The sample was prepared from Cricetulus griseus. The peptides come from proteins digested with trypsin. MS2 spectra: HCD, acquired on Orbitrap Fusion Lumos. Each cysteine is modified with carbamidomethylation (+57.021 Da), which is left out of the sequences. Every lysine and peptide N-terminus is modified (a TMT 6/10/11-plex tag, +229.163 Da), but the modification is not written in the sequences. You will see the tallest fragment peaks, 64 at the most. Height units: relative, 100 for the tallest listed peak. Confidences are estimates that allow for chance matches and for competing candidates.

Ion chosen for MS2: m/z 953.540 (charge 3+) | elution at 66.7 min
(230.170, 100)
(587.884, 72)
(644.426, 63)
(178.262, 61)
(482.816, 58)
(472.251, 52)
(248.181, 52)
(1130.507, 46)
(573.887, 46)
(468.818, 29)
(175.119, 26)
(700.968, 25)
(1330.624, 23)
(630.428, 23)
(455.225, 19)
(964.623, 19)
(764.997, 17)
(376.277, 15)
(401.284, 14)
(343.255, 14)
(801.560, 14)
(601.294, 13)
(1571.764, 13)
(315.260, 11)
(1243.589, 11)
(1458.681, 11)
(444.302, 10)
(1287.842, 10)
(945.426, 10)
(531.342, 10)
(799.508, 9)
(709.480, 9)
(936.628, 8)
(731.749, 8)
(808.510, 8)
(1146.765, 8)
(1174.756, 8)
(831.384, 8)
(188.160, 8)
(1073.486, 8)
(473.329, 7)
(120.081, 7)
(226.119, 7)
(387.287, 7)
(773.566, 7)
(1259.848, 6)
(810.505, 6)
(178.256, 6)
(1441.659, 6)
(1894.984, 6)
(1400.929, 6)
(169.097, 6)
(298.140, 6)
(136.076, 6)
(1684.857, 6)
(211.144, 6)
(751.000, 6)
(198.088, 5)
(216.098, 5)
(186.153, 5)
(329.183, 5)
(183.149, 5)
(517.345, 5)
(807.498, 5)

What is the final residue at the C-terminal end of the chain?
Arginine, symbol R.

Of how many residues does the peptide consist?
21 residues in total.

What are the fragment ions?
175.12: y1
472.25: y4
601.29: y5
831.38: y7
945.43: y8
1073.49: y9
1130.51: y10
1243.59: y11
1330.62: y12
1458.68: y13
1571.76: y14
1684.86: y15
1894.98: y17
343.26: b1
444.30: b2
801.56: b3
401.28: b3(2+)
964.62: b4
482.82: b4(2+)
531.34: b5(2+)
1174.76: b6
587.88: b6(2+)
1287.84: b7
644.43: b7(2+)
1400.93: b8
700.97: b8(2+)
765.00: b9(2+)
808.51: b10(2+)
455.23: y4-NH3
1441.66: y13-NH3
799.51: b10-H2O(2+)
315.26: a1
773.57: a3
936.63: a4
1146.77: a6
1259.85: a7
169.10: internal PA
183.15: internal PL-CO
198.09: internal QS-H2O
211.14: internal PL
216.10: internal QS
298.14: internal EPA
329.18: internal LQS
136.08: imm(Y)
230.17: whole tag

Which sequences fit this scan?
LTKYPLLLQSIGQNTEEPAER
Reliability: 0.99
Alternatives: none in contention

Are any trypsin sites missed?
1 skipped, after K3.

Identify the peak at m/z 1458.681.
m/z 1458.681, ion y13, the last 13 residues (QSIGQNTEEPAER), charge 1+.

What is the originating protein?
Rho guanine nucleotide exchange factor 1 (A0A8C2LAQ4), residues 612 to 632; the same sequence is also encoded elsewhere (other genes: 5).

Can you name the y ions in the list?
y1, y4, y5, y7, y8, y9, y10, y11, y12, y13, y14, y15 and y17.